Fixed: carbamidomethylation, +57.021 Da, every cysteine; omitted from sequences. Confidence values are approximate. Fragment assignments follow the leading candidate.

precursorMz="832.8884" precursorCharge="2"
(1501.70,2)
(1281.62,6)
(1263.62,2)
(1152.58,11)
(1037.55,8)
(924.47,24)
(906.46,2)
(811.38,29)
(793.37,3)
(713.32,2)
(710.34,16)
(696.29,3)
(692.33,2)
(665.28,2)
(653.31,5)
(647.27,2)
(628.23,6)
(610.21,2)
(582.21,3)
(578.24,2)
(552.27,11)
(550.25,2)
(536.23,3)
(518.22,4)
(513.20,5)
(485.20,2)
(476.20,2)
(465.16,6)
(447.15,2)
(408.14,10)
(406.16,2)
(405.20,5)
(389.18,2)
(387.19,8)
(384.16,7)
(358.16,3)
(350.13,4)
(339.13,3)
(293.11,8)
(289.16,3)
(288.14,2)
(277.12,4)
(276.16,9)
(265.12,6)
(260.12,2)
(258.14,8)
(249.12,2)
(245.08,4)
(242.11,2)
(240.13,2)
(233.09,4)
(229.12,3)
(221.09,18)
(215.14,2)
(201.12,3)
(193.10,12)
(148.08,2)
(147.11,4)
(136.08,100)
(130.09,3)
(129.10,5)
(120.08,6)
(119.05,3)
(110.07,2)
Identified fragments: 147.11 is y1, 276.16 is y2, 405.20 is y3, 552.27 is y4, 653.31 is y5, 710.34 is y6, 811.38 is y7, 924.47 is y8, 1037.55 is y9, 1152.58 is y10, 1281.62 is y11, 1501.70 is y13, 221.09 is b2, 384.16 is b3, 513.20 is b4, 628.23 is b5, 129.10 is y1-18, 130.09 is y1-17, 258.14 is y2-18, 387.19 is y3-18, 692.33 is y6-18, 793.37 is y7-18, 906.46 is y8-18, 1263.62 is y11-18, 610.21 is b5-18, 193.10 is a2, 485.20 is a4, 201.12 is int DI-28, 215.14 is int IT, 229.12 is int DI, 242.11 is int TGT-18, 245.08 is int ED, 249.12 is int TF, 260.12 is int TGT, 265.12 is int YE-28, 277.12 is int FE, 293.11 is int YE, 350.13 is int GYE, 358.16 is int EDI, 406.16 is int FEE, 408.14 is int YED, 465.16 is int GYED, 120.08 is F immonium, 136.08 is Y immonium
Peptide: YGYEDIITGTFEEK
How sure: 99%
Other possibilities: none found
Molecular formula: C76H109N15O27
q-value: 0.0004
Measured neutral mass: 1663.762 Da
Order not fixed by the main ion series: none

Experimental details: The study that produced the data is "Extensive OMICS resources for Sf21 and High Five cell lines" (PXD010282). The study covers Spodoptera frugiperda and Trichoplusia ni. Cleaved with trypsin. These are deconvoluted peaks, so an ion of higher charge, the precursor included, can appear at its 1+ m/z.